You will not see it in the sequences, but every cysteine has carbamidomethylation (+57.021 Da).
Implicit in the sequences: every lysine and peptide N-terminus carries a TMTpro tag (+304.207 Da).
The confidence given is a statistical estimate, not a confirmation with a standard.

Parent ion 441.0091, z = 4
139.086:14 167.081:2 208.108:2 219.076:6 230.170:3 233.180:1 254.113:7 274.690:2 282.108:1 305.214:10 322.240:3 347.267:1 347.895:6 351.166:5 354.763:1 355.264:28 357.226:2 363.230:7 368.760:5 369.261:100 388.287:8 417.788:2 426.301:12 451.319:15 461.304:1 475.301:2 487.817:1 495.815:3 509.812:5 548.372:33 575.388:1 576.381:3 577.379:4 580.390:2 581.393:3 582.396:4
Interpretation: KPDS[+79.9663]PPK (99%)
Modifications: phosphorylation on S4
Chemical formula: C58[13C]21H133N12[15N]6O23P
Monoisotopic mass: 1760.0055 Da
Bond coverage: 5 of 6
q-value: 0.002
Neutral mass: 1760.007 Da
Stretches of unproven order: S4-P5
Annotation: 274.690 y2++, 305.214 tag ion, 369.261 b1++, 417.788 b2++, 451.319 y1+, 475.301 b3++, 509.812 b4-H3PO4++, 548.372 y2+

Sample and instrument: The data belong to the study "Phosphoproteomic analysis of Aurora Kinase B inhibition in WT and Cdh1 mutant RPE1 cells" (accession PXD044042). The sample was prepared from Homo sapiens. Sample details: strain: RPE1; material: cells; tmt mix: wild type and Cdh1 mutant, barasertib and untreated. Cleavage enzyme: trypsin. Fragmentation by HCD; spectra measured on Orbitrap Eclipse.